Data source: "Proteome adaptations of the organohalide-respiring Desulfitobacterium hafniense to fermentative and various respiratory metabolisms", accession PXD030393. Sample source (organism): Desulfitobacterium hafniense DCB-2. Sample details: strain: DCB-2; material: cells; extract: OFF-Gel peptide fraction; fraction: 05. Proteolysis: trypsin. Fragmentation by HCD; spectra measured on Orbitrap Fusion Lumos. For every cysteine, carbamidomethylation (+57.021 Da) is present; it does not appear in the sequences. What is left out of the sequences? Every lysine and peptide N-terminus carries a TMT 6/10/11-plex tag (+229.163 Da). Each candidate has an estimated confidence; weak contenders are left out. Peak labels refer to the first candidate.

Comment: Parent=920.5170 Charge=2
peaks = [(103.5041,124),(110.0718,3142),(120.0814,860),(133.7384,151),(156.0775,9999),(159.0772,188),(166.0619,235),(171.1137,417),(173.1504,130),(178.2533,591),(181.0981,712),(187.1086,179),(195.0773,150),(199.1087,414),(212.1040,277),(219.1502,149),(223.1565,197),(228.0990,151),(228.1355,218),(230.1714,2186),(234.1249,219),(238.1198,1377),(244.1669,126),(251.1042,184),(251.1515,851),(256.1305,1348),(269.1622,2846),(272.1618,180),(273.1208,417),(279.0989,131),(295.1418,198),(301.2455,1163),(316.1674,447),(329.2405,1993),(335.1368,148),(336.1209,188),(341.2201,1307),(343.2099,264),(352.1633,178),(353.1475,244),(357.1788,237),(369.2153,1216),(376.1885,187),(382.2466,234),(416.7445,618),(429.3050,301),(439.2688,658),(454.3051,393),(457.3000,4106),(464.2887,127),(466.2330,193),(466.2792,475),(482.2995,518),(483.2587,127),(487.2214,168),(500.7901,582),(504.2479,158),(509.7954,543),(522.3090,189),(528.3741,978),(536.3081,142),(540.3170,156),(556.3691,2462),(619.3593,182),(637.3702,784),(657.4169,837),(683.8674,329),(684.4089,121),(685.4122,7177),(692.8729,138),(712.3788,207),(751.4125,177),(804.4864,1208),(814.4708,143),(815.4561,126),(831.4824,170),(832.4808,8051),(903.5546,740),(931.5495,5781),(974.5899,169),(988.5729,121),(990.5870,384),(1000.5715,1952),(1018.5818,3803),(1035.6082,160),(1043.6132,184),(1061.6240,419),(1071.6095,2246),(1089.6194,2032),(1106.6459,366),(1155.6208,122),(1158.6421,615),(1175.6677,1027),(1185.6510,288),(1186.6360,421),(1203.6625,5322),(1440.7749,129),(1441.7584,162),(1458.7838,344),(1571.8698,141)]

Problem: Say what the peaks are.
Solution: y1 = 156.0775; y2 = 269.1622; y3 = 382.2466; y4 = 439.2688; y5 = 540.3170; y6 = 637.3702; y7 = 751.4125; y11 = 1155.6208; b1 = 329.2405; b2 = 457.3000; b3 = 556.3691; b4 = 685.4122; b5 = 832.4808; b6 = 931.5495; b7 = 1018.5818; b8 = 1089.6194; b9 = 1203.6625; b12 = 1458.7838; b13 = 1571.8698; y2-H2O = 251.1515; y5-H2O = 522.3090; y6-H2O = 619.3593; b5-H2O = 814.4708; b5-NH3 = 815.4561; b7-H2O = 1000.5715; b8-H2O = 1071.6095; b9-H2O = 1185.6510; b9-NH3 = 1186.6360; b12-H2O = 1440.7749; b12-NH3 = 1441.7584; a1 = 301.2455; a2 = 429.3050; a3 = 528.3741; a4 = 657.4169; a5 = 804.4864; a6 = 903.5546; a7 = 990.5870; a8 = 1061.6240; a9 = 1175.6677; internal SA = 159.0772; internal GL = 171.1137; internal PT-H2O = 181.0981; internal VS = 187.1086; internal PT = 199.1087; internal NP = 212.1040; internal QV = 228.1355; internal PTG-H2O = 238.1198; internal PTG = 256.1305; internal TGL = 272.1618; internal SAN = 273.1208; internal QVE = 357.1788; internal PTGL = 369.2153; internal VEF = 376.1885; internal PTGLL = 482.2995; internal QVEF = 504.2479; immonium H = 110.0718; immonium F = 120.0814; whole tag = 230.1714

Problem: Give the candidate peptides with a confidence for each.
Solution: VQVEFVSANPTGLLH
Confidence: near certain

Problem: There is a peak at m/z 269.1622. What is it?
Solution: The peak at m/z 269.1622 belongs to y2, i.e. the last 2 residues (LH), charge 1+.

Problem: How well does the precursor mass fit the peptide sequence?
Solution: The theoretical m/z is 920.5119, which gives an error of +5.5 ppm.